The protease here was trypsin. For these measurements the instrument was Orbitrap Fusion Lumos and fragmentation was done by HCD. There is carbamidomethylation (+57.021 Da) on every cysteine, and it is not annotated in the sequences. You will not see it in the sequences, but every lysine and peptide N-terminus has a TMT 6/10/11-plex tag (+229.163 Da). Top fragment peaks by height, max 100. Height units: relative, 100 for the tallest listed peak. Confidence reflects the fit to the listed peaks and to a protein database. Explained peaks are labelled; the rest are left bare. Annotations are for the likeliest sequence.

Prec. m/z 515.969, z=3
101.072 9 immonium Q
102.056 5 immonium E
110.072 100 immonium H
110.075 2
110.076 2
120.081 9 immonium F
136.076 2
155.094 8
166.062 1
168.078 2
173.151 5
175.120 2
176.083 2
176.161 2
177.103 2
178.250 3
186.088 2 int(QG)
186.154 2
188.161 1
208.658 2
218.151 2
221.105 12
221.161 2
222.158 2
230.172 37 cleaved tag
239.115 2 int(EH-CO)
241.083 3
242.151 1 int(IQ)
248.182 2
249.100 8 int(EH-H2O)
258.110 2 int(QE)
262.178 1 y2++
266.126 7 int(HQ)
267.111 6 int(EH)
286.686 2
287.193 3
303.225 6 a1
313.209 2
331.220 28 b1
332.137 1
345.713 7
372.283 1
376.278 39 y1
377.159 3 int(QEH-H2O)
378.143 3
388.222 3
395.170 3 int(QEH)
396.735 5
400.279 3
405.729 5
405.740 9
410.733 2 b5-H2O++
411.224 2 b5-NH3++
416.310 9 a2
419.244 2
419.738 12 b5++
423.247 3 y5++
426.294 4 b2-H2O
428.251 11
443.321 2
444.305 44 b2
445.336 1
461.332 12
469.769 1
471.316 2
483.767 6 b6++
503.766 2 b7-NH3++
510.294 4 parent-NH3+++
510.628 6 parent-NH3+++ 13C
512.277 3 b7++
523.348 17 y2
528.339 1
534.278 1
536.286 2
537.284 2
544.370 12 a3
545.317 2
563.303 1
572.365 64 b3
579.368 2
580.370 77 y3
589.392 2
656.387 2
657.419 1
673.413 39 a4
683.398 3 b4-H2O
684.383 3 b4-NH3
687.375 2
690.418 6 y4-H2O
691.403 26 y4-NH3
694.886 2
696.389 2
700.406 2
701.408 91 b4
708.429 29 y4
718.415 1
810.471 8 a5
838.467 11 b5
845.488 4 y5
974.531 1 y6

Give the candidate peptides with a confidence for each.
{"TIQEHQGFK": "99%"}